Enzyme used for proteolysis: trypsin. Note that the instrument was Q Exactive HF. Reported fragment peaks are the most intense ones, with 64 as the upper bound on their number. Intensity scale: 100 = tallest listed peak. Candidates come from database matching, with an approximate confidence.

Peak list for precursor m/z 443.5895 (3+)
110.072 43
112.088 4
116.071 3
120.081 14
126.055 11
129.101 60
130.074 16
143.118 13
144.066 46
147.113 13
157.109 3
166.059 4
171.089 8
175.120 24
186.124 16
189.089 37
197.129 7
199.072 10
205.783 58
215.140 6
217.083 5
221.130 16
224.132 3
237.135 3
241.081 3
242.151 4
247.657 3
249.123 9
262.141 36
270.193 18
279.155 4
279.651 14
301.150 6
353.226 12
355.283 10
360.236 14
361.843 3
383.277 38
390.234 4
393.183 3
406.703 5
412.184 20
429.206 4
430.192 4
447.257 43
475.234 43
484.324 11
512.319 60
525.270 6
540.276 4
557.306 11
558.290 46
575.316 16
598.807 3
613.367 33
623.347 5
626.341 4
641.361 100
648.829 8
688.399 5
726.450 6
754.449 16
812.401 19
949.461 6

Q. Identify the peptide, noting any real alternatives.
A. RILEELQGKDK, probability 99%

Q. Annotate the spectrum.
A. 641.361: b5, 512.319: b4, 558.290: y5-NH3, 447.257: y4, 383.277: b3, 262.141: y2, 613.367: a5, 270.193: b2, 754.449: b6, 575.316: y5, 186.124: GK internal, 279.651: y5-NH3++, 147.113: y1, 484.324: a4, 557.306: y5-H2O, 355.283: a3, 301.150: GKD internal, 726.450: a6, 688.399: y6, 623.347: b5-H2O, 279.155: y5-H2O++, 112.088: imm R-NH3, 242.151: LQ internal, 390.234: y3, 247.657: b4-H2O++, 224.132: y4++

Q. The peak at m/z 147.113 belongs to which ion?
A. m/z 147.113 is identified as y1, representing the last residue (K), charge 1+.